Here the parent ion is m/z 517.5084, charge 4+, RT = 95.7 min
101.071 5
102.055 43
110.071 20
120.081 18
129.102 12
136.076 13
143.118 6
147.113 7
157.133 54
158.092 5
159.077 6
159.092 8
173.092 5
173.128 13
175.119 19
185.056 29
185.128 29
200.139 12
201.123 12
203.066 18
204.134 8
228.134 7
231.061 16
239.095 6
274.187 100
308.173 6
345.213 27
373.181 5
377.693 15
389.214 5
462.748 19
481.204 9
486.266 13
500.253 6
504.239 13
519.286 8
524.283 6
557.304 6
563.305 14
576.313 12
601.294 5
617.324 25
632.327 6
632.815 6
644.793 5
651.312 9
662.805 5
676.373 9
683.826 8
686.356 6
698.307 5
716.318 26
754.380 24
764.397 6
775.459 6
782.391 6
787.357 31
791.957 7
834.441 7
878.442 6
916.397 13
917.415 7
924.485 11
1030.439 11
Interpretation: DDLRTDAENLGLHIDDVR (confidence 99%)
Modified residues: none | Elemental formula: C85H139N27O33 | Theoretical neutral mass: 2066.0029 Da | Error: +0.8 ppm | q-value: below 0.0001 | Observed mass: 2066.004 Da | Residues the ladder does not order: L3-T5, G11-L12
Matched peaks:
102.055	imm. E
110.071	imm. H
158.092	y1-NH3
175.119	y1
200.139	int(NL-CO)
203.066	a2
228.134	int(NL)
231.061	b2
274.187	y2
308.173	int(GLH)
373.181	int(RTD)
377.693	y6^2
389.214	y3
462.748	y8^2
481.204	int(HIDD)
486.266	int(DLRT)
504.239	y4
519.286	y9^2
576.313	y10^2
601.294	b5
617.324	y5
698.307	b6-H2O
716.318	b6
754.380	y6
782.391	b14^2
787.357	b7
916.397	b8
924.485	y8
1030.439	b9

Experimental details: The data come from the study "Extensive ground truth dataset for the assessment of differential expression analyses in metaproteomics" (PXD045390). Proteolytic enzyme: trypsin. How were the spectra acquired? On Orbitrap Exploris 480, using HCD.